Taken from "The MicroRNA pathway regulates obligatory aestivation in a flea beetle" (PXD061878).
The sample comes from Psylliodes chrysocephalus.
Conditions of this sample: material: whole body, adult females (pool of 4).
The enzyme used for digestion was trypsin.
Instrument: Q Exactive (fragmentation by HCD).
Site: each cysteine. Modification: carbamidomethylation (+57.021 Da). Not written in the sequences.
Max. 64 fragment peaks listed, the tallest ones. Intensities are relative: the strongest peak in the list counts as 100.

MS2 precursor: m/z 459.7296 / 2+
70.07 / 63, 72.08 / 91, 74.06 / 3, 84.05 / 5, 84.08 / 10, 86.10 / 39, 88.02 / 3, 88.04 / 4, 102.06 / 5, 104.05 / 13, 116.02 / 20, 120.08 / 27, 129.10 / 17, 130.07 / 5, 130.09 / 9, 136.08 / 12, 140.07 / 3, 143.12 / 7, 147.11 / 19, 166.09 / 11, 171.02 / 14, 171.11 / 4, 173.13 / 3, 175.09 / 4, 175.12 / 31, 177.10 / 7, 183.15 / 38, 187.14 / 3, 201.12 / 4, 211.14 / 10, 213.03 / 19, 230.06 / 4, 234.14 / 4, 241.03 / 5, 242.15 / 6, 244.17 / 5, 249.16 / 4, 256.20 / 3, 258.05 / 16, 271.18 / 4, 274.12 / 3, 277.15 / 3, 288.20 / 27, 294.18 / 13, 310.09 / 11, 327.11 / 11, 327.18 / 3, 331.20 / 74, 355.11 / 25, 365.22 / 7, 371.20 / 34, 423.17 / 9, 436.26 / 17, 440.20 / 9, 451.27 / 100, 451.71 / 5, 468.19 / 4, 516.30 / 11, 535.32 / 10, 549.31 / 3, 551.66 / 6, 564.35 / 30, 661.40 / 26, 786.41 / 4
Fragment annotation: 175.12 (y1); 288.20 (y2); 451.27 (y3); 564.35 (y4); 661.40 (y5); 331.20 (y5^2+); 258.05 (b2); 355.11 (b3); 468.19 (b4); 271.18 (y2-17); 371.20 (y6-17^2+); 241.03 (b2-17); 230.06 (a2); 327.11 (a3); 440.20 (a4); 183.15 (internal PI-28); 211.14 (internal PI); 249.16 (internal IY-28); 277.15 (internal IY); 70.07 (imm P); 86.10 (imm L/I); 136.08 (imm Y)
Ranking:
  CN(-nh3)PIYLR: high, 90%
Formula: C41H63N11O11S
Mass error: +1.9 ppm
Matched intensity: 57%
Bond coverage: 5 of 6
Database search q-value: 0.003
From protein: Phosphotransferase (PSYICH_LOCUS6311, A0A9P0GD33)
Position in protein: 20-26
Neutral mass: 917.445 Da